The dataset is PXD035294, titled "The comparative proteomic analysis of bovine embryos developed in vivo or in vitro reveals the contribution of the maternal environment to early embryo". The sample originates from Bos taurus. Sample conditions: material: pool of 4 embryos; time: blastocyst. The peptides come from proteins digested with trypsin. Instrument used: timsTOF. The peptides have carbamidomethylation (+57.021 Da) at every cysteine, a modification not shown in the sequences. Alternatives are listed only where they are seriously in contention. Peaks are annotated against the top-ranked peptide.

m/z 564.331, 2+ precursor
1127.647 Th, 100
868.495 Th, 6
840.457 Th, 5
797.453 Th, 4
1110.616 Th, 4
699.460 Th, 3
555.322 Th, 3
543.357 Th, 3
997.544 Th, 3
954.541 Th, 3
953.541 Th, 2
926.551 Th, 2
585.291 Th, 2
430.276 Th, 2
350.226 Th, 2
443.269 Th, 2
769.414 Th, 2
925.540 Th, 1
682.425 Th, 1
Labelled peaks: 430.276 y4, 543.357 y5, 699.460 y6, 443.269 y8(2+), 585.291 b5, 769.414 b7, 840.457 b8, 953.541 b9, 682.425 y6-NH3, 797.453 y7-NH3, 868.495 y8-NH3, 997.544 y9-NH3, 925.540 a9, 555.322 p-H2O(2+), 1127.647 p, 954.541 b9 M+1
Best hit: LEADRLAALR, secure
Mods: none | Calculated mass: 1126.6459 Da | Explained intensity: 95% | Bonds covered: 7 of 9 | From protein: Ezrin (EZR, P31976) | Location: 389-398 | Taxon: Bos taurus